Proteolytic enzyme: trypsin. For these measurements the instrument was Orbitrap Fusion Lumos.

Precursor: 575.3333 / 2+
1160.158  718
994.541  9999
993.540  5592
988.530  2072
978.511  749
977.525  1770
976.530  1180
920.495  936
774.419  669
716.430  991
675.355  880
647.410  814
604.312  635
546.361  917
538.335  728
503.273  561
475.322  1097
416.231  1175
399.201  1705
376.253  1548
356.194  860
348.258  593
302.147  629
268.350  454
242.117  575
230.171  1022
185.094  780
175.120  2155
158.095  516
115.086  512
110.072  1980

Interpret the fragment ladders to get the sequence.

The precursor has m/z 575.3333 and charge 2+, which gives a neutral mass of 1148.652 Da.

The y ions, taken from the C-terminus, build up from water plus a proton (19.018):
y1 175.120: +156.102 = R
y ion 416.231: +241.111 = a stretch of undetermined residues
y ion 604.312: +188.081 = perhaps G + M, or S + T (order unknown)
y ion 675.355: +71.043 = A
y ion 774.419: +99.064 = V
Step from the final y ion to the whole peptide (MH+): 375.24 = A with the terminal +304.21

b series (read from the N-terminus; start 1.007, a proton):
b1 376.253: +375.246 = A with the terminal +304.21
b2 475.322: +99.069 = V
b3 546.361: +71.039 = A
b4 647.410: +101.049 = T

Across the two ladders, b 647.410 to the complement of y 416.231: 87.03 = S

Combined: (tmtpro)-AVATS{241.111}R. These steps give only the mass of each gap.

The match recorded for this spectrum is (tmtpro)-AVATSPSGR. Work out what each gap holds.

- PSG: calculated 241.106, observed 241.111
The peptide's calculated mass is 1148.647 Da.

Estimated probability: 0.99
Peak identities:
y1: 175.120
y4: 416.231
y6: 604.312
y7: 675.355
y8: 774.419
b1: 376.253
b2: 475.322
b3: 546.361
b4: 647.410
y1-NH3: 158.095
y3-NH3: 302.147
y4-NH3: 399.201
b5-H2O: 716.430
a1: 348.258
int PSG: 242.117